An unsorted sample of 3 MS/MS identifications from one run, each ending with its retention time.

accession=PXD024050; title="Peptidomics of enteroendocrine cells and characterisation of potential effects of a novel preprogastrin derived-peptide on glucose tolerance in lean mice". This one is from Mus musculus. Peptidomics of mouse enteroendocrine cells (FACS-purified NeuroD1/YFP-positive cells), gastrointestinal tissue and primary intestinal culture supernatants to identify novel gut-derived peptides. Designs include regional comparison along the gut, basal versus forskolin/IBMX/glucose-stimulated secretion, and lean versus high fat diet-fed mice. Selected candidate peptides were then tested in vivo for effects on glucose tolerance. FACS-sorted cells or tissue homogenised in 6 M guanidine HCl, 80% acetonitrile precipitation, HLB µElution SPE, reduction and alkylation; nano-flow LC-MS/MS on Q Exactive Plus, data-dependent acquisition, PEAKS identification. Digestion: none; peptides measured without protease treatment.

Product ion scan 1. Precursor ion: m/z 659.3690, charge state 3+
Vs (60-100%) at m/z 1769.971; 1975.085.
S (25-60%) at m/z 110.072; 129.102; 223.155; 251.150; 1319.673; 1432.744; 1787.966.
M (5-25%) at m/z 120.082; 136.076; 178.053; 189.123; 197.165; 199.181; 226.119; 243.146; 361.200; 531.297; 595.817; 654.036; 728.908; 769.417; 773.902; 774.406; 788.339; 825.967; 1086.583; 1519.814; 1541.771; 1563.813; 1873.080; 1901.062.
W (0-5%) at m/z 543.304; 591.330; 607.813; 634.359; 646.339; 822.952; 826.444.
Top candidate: HLQLAIRNDEELNKLLG
Probability correct: 99%
Identified fragments: 189.123 [y2], 251.150 [b2], 531.297 [b9++], 595.817 [b10++], 1319.673 [b11], 1432.744 [b12], 773.902 [b13++], 1787.966 [b15], 1901.062 [b16], 361.200 [b3-H2O], 1769.971 [b15-H2O], 223.155 [a2], 243.146 [NK internal], 110.072 [imm. H]
RT: 80.8 min

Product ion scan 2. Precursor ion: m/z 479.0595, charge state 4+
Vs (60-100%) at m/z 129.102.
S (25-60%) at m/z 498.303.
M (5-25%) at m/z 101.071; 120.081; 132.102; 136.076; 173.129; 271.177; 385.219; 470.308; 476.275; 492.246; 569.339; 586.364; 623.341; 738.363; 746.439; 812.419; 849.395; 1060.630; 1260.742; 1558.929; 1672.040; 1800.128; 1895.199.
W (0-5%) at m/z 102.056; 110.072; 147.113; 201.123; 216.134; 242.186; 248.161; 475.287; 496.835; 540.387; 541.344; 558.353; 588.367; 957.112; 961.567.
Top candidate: IKLGLKSLVSKGTLVQTK
Probability correct: 99%
Identified fragments: 147.113 [y1], 248.161 [y2], 475.287 [y4], 588.367 [y5], 746.439 [y7], 961.567 [y9], 1060.630 [y10], 1260.742 [y12], 1558.929 [y15], 1672.040 [y16], 1800.128 [y17], 242.186 [b2], 129.102 [y1-H2O], 957.112 [precursor++], 101.071 [imm. Q]
RT: 64.8 min

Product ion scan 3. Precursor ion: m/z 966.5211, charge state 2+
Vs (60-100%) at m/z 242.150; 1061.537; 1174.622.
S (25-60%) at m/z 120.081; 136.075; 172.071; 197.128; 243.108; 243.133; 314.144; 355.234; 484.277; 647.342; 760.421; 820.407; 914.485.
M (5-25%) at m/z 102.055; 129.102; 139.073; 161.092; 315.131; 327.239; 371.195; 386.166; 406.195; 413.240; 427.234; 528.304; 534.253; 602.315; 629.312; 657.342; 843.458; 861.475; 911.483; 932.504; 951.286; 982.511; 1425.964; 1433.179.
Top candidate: AAVLEYLTAEILELAGNAA
Probability correct: 99%
Identified fragments: 161.092 [y2], 242.150 [b3], 355.234 [b4], 484.277 [b5], 647.342 [b6], 760.421 [b7], 861.475 [b8], 932.504 [b9], 1061.537 [b10], 1174.622 [b11], 314.144 [y4-H2O], 315.131 [y4-NH3], 386.166 [y5-NH3], 982.511 [y10-H2O], 843.458 [b8-H2O], 914.485 [b9-H2O], 327.239 [a4], 172.071 [GN internal], 243.108 [AGN internal], 243.133 [LE internal], 371.195 [ELAG internal], 406.195 [LEY internal], 413.240 [AVLE internal], 102.055 [imm. E], 136.075 [imm. Y]
RT: 154.3 min